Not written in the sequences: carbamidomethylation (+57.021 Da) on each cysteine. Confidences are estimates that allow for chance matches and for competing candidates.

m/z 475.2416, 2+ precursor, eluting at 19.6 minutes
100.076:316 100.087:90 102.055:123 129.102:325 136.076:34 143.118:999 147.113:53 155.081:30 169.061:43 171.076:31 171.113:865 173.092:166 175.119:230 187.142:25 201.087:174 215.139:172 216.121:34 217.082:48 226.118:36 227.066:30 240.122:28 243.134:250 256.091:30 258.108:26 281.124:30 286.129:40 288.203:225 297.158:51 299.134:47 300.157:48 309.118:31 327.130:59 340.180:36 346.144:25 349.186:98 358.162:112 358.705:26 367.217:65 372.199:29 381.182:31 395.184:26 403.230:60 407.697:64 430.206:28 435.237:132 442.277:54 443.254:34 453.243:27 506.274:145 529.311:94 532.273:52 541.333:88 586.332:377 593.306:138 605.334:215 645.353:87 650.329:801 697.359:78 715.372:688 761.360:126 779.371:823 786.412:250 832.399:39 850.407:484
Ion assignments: 175.12 = y1 +R; 288.20 = y2 +I; 435.24 = y3 +M[Oxidation]; 506.27 = y4 +A; 593.31 = y5 +S; 297.16 = y5++; 650.33 = y6 +G; 779.37 = y7 +E; 850.41 = y8 +A; 171.11 = b2 +VA; 300.16 = b3 +E; 442.28 = y4-CH4SO; 529.31 = y5-CH4SO; 586.33 = y6-CH4SO; 715.37 = y7-CH4SO; 761.36 = y7-H2O; 381.18 = y7-H2O++; 786.41 = y8-CH4SO; 832.40 = y8-H2O; 143.12 = a2; 173.09 = internal AE-CO; 201.09 = internal AE; 258.11 = internal AEG; 102.06 = E immonium
Ranking:
1. VAEGSAM[Oxidation]IR 0.99
PTMs: oxidation on M7
Mass error: -1.3 ppm
Bonds covered: 8 of 8
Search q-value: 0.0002
Species: Marchantia polymorpha
Neutral mass: 948.469 Da
Order taken from the database: none

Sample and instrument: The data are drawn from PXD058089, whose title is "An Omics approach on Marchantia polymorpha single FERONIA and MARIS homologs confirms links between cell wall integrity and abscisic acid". organism=Marchantia polymorpha. Experimental condition: run type: fraction series; material: thallus with rhizoids; pooled conditions: Tak-1, Tak-2, Mpfer-1, Mpmri-1; extract: strong cation exchange fractionation; fraction: SCX fraction 6. Proteolysis was carried out with trypsin. The measurements used Q Exactive Plus as the mass spectrometer and HCD for fragmentation.